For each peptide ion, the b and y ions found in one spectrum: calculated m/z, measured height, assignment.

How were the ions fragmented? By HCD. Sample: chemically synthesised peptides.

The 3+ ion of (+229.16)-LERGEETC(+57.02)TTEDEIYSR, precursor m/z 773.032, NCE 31
175.119   27 = y1
262.151   7 = y2
314.703   8 = b3++
343.213   2 = b4++
343.254   4 = b1
407.735   13 = b5++
425.214   11 = y3
472.256   24 = b6++
522.780   8 = b7++
538.298   25 = y4
602.795   12 = b8++
653.319   14 = b9++
667.341   54 = y5
703.843   12 = b10++
768.364   25 = b11++
782.368   25 = y6
825.878   100 = b12++
890.399   69 = b13++
911.411   19 = y7
923.400   9 = y15++
943.505   4 = b6
946.941   35 = b14++
987.921   4 = y16++
1012.458   25 = y8
1028.473   13 = b15++
1071.989   15 = b16++
1113.506   17 = y9
1273.536   9 = y10
1374.584   11 = y11
1503.627   3 = y12
1689.691   2 = y14

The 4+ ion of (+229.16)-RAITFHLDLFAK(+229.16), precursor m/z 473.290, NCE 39
319.194   10 = b6+++
336.224   4 = b4++
356.889   2 = b7+++
376.276   40 = y1
386.271   2 = b1
395.231   100 = b8+++
409.758   28 = b5++
432.926   2 = b9+++
447.313   71 = y2
478.287   66 = b6++
534.829   6 = b7++
592.343   77 = b8++
594.381   28 = y3
648.885   3 = b9++
671.440   2 = b4
707.465   6 = y4
818.509   8 = b5
822.492   4 = y5

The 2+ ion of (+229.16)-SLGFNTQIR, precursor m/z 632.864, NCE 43
175.119   100 = y1
288.203   18 = y2
317.202   64 = b1
430.286   28 = b2
487.308   69 = b3
517.309   11 = y4
631.352   6 = y5
634.376   50 = b4
748.419   43 = b5
778.421   4 = y6
835.442   17 = y7
849.467   14 = b6
948.526   11 = y8
977.525   8 = b7

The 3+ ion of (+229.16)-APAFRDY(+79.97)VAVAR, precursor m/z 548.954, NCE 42
175.119   100 = y1
246.156   28 = y2
301.207   61 = b1
345.224   12 = y3
386.737   10 = b5++
398.260   7 = b2
416.262   37 = y4
444.250   29 = b6++
469.297   54 = b3
515.330   19 = y5
565.765   25 = b7++
588.782   7 = y9++
615.299   35 = b8++
616.366   17 = b4
650.818   42 = b9++
672.827   24 = y11++
700.352   7 = b10++
735.871   8 = b11++
758.360   20 = y6
873.387   17 = y7